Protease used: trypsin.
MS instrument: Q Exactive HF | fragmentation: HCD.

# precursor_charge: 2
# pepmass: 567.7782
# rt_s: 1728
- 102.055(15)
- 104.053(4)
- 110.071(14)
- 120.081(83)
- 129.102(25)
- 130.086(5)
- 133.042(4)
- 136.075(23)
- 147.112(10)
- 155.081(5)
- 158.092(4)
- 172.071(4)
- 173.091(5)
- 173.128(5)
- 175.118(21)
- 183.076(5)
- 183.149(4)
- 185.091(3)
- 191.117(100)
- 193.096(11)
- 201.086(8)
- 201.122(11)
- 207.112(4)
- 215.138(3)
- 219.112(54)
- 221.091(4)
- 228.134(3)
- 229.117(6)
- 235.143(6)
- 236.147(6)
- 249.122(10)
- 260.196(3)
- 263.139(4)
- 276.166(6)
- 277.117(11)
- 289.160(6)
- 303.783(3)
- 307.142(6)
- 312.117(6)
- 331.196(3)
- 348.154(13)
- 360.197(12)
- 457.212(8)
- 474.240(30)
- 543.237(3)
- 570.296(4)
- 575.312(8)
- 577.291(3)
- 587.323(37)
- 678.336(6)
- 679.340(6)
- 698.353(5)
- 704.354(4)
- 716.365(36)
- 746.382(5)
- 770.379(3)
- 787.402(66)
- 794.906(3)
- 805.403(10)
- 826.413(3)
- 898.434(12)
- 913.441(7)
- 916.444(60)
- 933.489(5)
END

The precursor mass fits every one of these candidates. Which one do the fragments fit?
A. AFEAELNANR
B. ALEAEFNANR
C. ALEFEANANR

A - AFEAELNANR.

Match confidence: 99%
Peaks accounted for: [(175.118, "y1"), (289.160, "y2"), (360.197, "y3"), (474.240, "y4"), (587.323, "y5"), (716.365, "y6"), (787.402, "y7"), (916.444, "y8"), (219.112, "b2"), (348.154, "b3"), (158.092, "y1-17"), (457.212, "y4-17"), (570.296, "y5-17"), (698.353, "y6-18"), (770.379, "y7-17"), (898.434, "y8-18"), (191.117, "a2"), (173.091, "EA-28 internal"), (183.076, "EA-18 internal"), (201.086, "EA internal"), (228.134, "LN internal"), (249.122, "FE-28 internal"), (277.117, "FE internal"), (102.055, "imm E"), (120.081, "imm F")]